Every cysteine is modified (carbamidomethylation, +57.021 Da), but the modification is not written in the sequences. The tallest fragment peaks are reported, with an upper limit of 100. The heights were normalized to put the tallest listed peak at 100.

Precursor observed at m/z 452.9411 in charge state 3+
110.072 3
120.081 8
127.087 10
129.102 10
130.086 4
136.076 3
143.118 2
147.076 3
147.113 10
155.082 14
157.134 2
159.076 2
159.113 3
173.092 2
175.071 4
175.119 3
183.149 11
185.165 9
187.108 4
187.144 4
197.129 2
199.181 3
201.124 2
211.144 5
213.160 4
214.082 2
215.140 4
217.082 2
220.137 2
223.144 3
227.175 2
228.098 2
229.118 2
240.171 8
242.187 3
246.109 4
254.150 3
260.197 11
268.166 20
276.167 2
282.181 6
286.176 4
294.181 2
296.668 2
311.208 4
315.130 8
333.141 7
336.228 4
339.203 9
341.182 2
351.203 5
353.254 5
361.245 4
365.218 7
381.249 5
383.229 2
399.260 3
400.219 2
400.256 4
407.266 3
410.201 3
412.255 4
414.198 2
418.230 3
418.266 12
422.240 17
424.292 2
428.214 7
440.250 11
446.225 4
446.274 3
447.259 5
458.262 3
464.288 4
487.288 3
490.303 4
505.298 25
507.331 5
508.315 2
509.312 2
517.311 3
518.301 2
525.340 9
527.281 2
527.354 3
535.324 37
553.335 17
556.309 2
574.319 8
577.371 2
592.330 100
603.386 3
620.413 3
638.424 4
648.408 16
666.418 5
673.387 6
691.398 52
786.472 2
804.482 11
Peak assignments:
147.11	y1+
260.20	y2+
361.25	y3+
418.27	y4+
505.30	y5+
592.33	y6+
296.67	y6++
691.40	y7+
804.48	y8+
155.08	b2+
268.17	b3+
339.20	b4+
440.25	b5+
553.34	b6+
666.42	b7+
129.10	y1-H2O+
130.09	y1-NH3+
242.19	y2-H2O+
400.26	y4-H2O+
201.12	y4-NH3++
487.29	y5-H2O+
574.32	y6-H2O+
673.39	y7-H2O+
786.47	y8-H2O+
422.24	b5-H2O+
535.32	b6-H2O+
648.41	b7-H2O+
127.09	a2+
240.17	a3+
311.21	a4+
412.26	a5+
525.34	a6+
638.42	a7+
147.08	int. SS-CO
159.08	int. GT
159.11	int. VS-CO
173.09	int. AT
175.07	int. SS
183.15	int. PI-CO
185.17	int. LV-CO
187.11	int. VS
187.14	int. TI-CO
197.13	int. TI-H2O
199.18	int. IL-CO
211.14	int. PI
213.16	int. LV
215.14	int. TI
227.18	int. IL
228.10	int. SGT-H2O
246.11	int. SGT
282.18	int. PIA
286.18	int. IAT
333.14	int. SSGT
383.23	int. PIAT
399.26	int. IATI
Best candidate: GPIATILVSSGTLK (confidence 0.99)
PTMs: none
Chemical formula: C61H109N15O19
Intensity explained: 78%
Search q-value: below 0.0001
From protein: Translation initiation factor IF-2 (infB, Q0K9B9)
Location: 652-665
Protein's organism: Cupriavidus necator
Residues the ladder does not order: G1-P2

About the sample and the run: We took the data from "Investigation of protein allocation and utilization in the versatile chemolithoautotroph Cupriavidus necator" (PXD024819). The sample comes from Cupriavidus necator H16. Recorded for this sample: strain: H16 (DSM 428); genome: GCA_000009285.2; material: whole cells; setting: chemostat steady state; medium: minimal medium, ammonium limitation (fructose carbon source); dilution rate: 0.20 per hour. The peptides result from digestion with trypsin. Instrument and fragmentation method: Q Exactive HF, HCD.